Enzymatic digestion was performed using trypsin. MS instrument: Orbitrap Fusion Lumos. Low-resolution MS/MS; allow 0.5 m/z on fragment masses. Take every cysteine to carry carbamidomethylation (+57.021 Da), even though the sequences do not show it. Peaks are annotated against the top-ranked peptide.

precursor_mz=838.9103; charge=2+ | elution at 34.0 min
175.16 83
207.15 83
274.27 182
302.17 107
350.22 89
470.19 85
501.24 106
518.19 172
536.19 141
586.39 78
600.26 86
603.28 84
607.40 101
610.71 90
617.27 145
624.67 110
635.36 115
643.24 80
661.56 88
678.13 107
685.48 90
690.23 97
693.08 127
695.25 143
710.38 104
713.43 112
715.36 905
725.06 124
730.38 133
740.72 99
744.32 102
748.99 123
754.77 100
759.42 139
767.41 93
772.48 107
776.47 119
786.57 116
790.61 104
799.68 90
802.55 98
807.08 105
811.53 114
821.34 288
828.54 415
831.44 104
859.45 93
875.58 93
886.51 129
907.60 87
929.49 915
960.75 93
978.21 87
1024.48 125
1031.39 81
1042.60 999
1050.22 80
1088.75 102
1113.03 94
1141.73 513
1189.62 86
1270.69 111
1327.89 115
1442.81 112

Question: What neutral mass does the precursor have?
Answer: 1675.806 Da [(m/z − 1.00728) × 2].

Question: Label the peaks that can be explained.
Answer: 175.16 y(1), 207.15 a(2), 274.27 y(2), 350.22 b(3), 518.19 b(5)-H2O, 536.19 b(5), 607.40 a(6), 617.27 b(6)-H2O, 635.36 b(6), 715.36 y(6), 730.38 b(7)-H2O, 828.54 y(7), 831.44 b(8)-H2O, 929.49 y(8), 1042.60 y(9), 1141.73 y(10), 1270.69 y(11) or b(12)-H2O, 1327.89 y(12), 1442.81 y(13)

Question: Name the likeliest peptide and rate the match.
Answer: SFDGEVITLPNDDVR
Chance of being right: 99%

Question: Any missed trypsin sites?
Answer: No missed sites.

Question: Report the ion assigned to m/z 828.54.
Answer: Peak at m/z 828.54, assigned y(7): the last 7 residues (LPNDDVR), charge 1+.

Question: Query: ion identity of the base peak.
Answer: The signal at m/z 1042.60 is annotated y(9): the last 9 residues (ITLPNDDVR), charge 1+.